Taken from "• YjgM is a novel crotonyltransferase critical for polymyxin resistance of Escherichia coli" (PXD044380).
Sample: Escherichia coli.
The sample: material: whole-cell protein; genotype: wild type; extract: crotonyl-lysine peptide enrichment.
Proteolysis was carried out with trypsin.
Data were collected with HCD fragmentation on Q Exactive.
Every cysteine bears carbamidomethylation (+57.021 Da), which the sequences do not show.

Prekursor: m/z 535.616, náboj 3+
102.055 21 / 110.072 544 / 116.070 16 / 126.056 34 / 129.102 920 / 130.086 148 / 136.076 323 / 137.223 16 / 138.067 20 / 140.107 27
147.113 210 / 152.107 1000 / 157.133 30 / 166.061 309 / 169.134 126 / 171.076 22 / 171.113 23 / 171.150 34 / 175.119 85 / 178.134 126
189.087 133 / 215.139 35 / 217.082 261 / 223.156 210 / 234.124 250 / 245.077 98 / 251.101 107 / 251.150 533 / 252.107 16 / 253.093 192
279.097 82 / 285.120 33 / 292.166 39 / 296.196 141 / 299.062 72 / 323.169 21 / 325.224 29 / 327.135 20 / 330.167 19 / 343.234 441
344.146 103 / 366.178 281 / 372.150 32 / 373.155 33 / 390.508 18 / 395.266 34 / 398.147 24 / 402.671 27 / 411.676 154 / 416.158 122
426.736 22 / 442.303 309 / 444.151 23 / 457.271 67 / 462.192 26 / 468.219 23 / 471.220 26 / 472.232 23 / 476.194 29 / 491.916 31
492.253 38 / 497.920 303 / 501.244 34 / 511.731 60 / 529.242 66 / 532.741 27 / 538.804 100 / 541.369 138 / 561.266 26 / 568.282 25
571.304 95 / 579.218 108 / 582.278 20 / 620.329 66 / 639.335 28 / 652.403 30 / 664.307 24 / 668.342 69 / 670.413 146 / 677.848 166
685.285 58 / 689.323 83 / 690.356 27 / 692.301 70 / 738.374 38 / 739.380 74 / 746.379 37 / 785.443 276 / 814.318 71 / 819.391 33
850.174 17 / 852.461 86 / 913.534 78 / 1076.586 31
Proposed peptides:
1) LHDYYKDEVVK[Crotonyl]K, 99%
Theoretical neutral mass: 1603.8246 Da | Bonds covered: 11 of 11 | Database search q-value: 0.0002 | Organism: Escherichia coli | Measured neutral mass: 1603.826 Da
Matched peaks:
imm E 102.055
imm H 110.072
y1-H2O 129.102
y1-NH3 130.086
imm Y 136.076
y1 147.113
int DE-CO 217.082
a2 223.156
int DE 245.077
int DY-CO 251.101
b2 251.150
int HD 253.093
int DY 279.097
int YK 292.166
int VK[Crotonyl] 296.196
y2-H2O 325.224
int YY 327.135
y2 343.234
int DEV 344.146
b3 366.178
int VVK[Crotonyl] 395.266
int HDY 416.158
y3 442.303
y7++ 457.271
b7++ 468.219
y11+++ 497.920
a4 501.244
b4 529.242
b8++ 532.741
y8++ 538.804
y4 541.369
int HDYY 579.218
b9++ 582.278
y9++ 620.329
y5-H2O 652.403
a5 664.307
y5 670.413
y10++ 677.848
b5 692.301
y11++ 746.379
y6 785.443
y7 913.534
y8 1076.586